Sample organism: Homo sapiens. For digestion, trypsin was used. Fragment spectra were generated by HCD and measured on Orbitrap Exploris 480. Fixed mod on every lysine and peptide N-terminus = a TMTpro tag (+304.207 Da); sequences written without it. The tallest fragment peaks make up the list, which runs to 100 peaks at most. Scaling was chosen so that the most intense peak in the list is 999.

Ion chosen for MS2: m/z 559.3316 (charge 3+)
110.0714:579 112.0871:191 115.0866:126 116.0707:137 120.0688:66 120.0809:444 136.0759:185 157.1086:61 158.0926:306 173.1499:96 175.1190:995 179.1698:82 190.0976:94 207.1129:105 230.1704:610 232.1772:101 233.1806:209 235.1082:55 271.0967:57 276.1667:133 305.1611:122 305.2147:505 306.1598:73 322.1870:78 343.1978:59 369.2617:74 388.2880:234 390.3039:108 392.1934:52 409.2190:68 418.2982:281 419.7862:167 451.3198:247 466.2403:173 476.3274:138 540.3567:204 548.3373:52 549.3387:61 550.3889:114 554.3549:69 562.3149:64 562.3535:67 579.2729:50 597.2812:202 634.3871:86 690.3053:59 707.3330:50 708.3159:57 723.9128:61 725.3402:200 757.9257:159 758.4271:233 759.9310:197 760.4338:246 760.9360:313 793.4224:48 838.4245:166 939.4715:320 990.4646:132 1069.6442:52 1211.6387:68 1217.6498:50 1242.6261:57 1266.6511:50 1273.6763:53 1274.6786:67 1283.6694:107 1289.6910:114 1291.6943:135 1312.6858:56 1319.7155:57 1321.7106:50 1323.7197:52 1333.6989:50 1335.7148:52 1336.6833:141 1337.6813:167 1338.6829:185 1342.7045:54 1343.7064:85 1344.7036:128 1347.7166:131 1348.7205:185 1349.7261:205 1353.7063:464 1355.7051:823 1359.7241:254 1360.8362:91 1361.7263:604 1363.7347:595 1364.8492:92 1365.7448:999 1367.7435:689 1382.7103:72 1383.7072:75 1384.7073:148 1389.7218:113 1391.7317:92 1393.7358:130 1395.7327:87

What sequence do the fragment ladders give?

With a charge of 3+, the precursor at m/z 559.3316 amounts to 1674.973 Da as a neutral molecule.

y series | from C-terminus | start H2O + H+ (19.018):
y1 175.1190: +156.1012 = R
y2 322.1870: +147.0680 = F
y3 409.2190: +87.0320 = S
y4 466.2403: +57.0213 = G
y5 597.2812: +131.0409 = M
y6 725.3402: +128.0590 = Q
y7 838.4245: +113.0843 = L/I
y8 939.4715: +101.0470 = T
Subtract the last y ion from the whole peptide (MH+): 736.51 = K(+304.21) with the terminal +304.21

KTIQMGSFR matches; calculated mass 1674.974 Da. These steps cannot tell L from I.

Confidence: very strong
Fragment matches: [(112.0871, "R-17 immonium"), (120.0809, "F immonium"), (157.1086, "y(1)-18"), (158.0926, "y(1)-17"), (175.1190, "y(1)"), (305.1611, "y(2)-17"), (305.2147, "tag ion"), (322.1870, "y(2)"), (343.1978, "internal TIQ"), (369.2617, "b(1)^2"), (392.1934, "y(3)-17"), (409.2190, "y(3)"), (419.7862, "b(2)^2"), (466.2403, "y(4)"), (476.3274, "b(3)^2"), (540.3567, "b(4)^2"), (579.2729, "y(5)-18"), (597.2812, "y(5)"), (634.3871, "b(6)^2"), (707.3330, "y(6)-18"), (708.3159, "y(6)-17"), (725.3402, "y(6)"), (838.4245, "y(7)"), (939.4715, "y(8)")]